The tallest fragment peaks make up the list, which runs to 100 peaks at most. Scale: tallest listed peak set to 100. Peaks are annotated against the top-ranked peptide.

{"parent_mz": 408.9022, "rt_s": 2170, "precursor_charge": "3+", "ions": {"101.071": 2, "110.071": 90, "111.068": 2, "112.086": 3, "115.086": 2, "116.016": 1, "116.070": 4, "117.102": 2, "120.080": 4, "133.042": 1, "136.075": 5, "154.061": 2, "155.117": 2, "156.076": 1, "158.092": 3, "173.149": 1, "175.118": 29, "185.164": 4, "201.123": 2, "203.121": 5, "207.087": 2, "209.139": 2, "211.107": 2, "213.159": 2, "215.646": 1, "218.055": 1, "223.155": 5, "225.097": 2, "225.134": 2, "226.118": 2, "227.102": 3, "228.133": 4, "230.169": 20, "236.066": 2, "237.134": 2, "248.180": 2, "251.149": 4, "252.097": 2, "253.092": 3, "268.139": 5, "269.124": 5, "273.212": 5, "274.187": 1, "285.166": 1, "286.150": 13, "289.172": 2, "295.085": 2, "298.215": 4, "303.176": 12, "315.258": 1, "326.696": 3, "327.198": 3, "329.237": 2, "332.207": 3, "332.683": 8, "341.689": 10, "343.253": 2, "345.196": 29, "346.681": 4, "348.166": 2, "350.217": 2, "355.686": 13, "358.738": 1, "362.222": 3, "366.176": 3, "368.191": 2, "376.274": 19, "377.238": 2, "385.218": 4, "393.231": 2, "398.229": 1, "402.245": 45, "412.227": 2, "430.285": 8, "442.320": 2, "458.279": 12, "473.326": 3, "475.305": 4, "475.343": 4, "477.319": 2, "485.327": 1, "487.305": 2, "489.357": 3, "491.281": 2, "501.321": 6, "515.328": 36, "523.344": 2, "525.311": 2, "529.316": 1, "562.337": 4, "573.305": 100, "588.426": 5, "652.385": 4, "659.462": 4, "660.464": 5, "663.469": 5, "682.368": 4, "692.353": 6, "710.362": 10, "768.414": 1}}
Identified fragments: 175.12 y1; 303.18 y2; 402.25 y3; 515.33 y4; 652.39 y5; 326.70 y5²⁺; 345.20 b1; 458.28 b2; 573.31 b3; 710.36 b4; 355.69 b4²⁺; 412.23 b5²⁺; 158.09 y1-NH3; 285.17 y2-H2O; 286.15 y2-NH3; 385.22 y3-NH3; 692.35 b4-H2O; 346.68 b4-H2O²⁺; 430.29 a2; 682.37 a4; 185.16 internal LV-CO; 213.16 internal LV; 223.16 internal HL-CO; 225.10 internal DH-CO; 228.13 internal VQ; 251.15 internal HL; 253.09 internal DH; 350.22 internal HLV; 366.18 internal IDH; 101.07 immonium Q; 110.07 immonium H; 112.09 immonium R-NH3; 230.17 whole tag
Hits:
#1 (tmt)-DIDHLVQR [very high, 99%]
Chemical formula: C50[13C]4H90N15[15N]O16 | Precursor error: +1.8 ppm | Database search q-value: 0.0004 | Protein: L-type lectin-like domain-containing protein (LMAN1, A0ABI7XWC2) | Protein positions: 457-464 | Organism: Felis catus | Observed mass: 1223.685 Da | Residues whose order the peaks leave open: none

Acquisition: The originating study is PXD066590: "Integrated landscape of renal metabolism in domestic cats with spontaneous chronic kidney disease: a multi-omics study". The sample under study is from Felis catus. Conditions of this sample: material: kidney cortex. Digestion of the proteins employed trypsin. The peptides were measured on Orbitrap Fusion Lumos.